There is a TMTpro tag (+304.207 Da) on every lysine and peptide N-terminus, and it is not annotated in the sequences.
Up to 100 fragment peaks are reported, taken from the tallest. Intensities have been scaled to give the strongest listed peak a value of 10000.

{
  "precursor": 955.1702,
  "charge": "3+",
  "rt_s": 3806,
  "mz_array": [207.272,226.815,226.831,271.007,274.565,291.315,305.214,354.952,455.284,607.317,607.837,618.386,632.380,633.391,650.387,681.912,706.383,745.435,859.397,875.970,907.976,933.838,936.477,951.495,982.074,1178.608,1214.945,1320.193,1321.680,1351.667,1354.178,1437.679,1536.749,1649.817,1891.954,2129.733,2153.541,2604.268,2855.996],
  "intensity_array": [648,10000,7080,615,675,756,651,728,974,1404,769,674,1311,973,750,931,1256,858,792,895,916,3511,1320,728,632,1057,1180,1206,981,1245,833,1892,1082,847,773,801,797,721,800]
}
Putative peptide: GKDGM[+15.9949]TIVSGDEITEVPTYAR (90%)
Modifications: oxidation on M5; Calculated monoisotopic mass: 2862.4930 Da; Intensity explained: 29%; Stretches of unproven order: G1-D3, G4-T6, S9-D11, T14-E15, P17-R21
Assignments: 607.317 is y5+; 706.383 is y6+ +V; 936.477 is y8+ +TE; 1178.608 is y10+ +EI; 1437.679 is y13+ +SGD; 1536.749 is y14+ +V; 1649.817 is y15+ +I; 455.284 is b3++ +GKD; 607.837 is b6++ +GM[+15.9949]T; 907.976 is b12++; 933.838 is precursor-CH4SO+++; 305.214 is cleaved tag

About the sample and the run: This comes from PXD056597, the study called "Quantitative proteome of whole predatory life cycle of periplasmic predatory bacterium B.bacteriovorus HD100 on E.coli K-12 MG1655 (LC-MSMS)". The sample material stems from Bdellovibrio bacteriovorus HD100. Conditions of this sample: strain: HD100 and K-12 MG1655; material: cell pellet; genotype: wild type; medium: Ca/HEPES buffer. Peptides were produced with trypsin as the protease. The data come from Orbitrap Fusion Lumos.